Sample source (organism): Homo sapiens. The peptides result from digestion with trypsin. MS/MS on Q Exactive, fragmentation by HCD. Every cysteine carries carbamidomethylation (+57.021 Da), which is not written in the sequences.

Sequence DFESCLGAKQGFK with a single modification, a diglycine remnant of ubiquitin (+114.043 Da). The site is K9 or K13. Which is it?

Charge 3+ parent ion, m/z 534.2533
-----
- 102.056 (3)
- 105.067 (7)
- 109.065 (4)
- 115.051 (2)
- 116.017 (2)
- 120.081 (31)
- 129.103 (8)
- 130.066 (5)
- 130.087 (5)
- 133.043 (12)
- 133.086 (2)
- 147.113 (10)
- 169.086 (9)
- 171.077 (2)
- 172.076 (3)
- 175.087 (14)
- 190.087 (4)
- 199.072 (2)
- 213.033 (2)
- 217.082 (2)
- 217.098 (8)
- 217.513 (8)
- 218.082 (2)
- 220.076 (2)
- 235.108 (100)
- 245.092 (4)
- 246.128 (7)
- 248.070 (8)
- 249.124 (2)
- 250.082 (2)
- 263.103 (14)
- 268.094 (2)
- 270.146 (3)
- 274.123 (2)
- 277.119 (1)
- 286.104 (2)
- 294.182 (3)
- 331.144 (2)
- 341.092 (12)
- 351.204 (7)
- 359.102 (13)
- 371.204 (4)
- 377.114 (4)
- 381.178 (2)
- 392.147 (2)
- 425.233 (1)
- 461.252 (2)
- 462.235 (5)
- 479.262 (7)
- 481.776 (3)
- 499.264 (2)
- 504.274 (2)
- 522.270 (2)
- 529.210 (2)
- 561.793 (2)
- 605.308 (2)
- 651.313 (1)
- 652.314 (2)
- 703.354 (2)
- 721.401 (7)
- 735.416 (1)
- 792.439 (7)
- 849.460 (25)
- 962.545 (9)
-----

Answer: K9 (DFESCLGAK[+114.0429]QGFK). Judged by y1 at 147.113, y3 at 351.204 and y4 at 479.262, the fit is to K9 and not to K13.

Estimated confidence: 99%
Peaks accounted for: 102.056 (imm E), 120.081 (imm F), 129.103 (y1-18), 130.087 (y1-17), 133.043 (imm C(cam)), 147.113 (y1), 199.072 (internal ES-18), 217.082 (internal ES), 220.076 (internal SC-28), 235.108 (a2), 245.092 (b2-18), 246.128 (internal CL-28), 248.070 (internal SC), 249.124 (internal FE-28), 263.103 (b2), 274.123 (internal CL), 277.119 (internal FE), 294.182 (y2), 331.144 (internal CLG), 351.204 (y3), 359.102 (internal ESC-18), 371.204 (internal K[+114.0429]Q), 377.114 (internal ESC), 392.147 (b3), 425.233 (y7^2), 461.252 (y4-18), 462.235 (y4-17), 479.262 (y4), 481.776 (y8^2), 499.264 (internal GAK[+114.0429]Q), 561.793 (y9^2), 605.308 (y10^2), 721.401 (y5), 792.439 (y6), 849.460 (y7), 962.545 (y8)